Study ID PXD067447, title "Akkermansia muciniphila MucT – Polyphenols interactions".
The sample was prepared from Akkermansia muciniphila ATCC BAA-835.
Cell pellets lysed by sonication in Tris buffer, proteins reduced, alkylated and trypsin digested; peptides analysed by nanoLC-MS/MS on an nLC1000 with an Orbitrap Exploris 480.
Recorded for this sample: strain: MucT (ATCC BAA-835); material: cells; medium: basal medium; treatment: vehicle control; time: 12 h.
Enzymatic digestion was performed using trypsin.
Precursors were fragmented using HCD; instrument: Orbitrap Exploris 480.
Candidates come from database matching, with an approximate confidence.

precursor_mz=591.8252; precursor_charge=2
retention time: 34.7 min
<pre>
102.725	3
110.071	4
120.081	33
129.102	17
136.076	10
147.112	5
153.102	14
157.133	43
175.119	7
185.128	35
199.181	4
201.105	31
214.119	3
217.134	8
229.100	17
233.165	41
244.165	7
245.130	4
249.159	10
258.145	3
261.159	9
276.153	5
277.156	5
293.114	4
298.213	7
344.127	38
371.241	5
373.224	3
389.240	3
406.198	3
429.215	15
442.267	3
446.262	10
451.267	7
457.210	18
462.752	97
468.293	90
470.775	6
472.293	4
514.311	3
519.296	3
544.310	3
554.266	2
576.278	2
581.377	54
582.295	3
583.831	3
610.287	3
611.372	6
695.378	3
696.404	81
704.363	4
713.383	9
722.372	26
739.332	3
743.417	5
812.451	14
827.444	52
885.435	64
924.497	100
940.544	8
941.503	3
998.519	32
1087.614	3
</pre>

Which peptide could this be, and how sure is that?
- ALIYEFGLEK (99%)

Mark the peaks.
* 120.081 = immonium F
* 129.102 = y_1-H2O
* 136.076 = immonium Y
* 147.112 = y_1
* 157.133 = a_2
* 185.128 = b_2
* 258.145 = y_2-H2O
* 276.153 = y_2
* 298.213 = b_3
* 389.240 = y_3
* 406.198 = int. IYE
* 446.262 = y_4
* 704.363 = y_6-H2O
* 722.372 = y_6
* 885.435 = y_7
* 998.519 = y_8

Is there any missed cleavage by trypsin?
The peptide contains none.

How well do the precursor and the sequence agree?
m/z (calc) = 591.8239; error = +2.2 ppm.

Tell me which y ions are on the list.
y1, y2, y3, y4, y6, y7 and y8.

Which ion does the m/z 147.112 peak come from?
m/z 147.112 represents y_1, namely the last residue (K), charge 1+.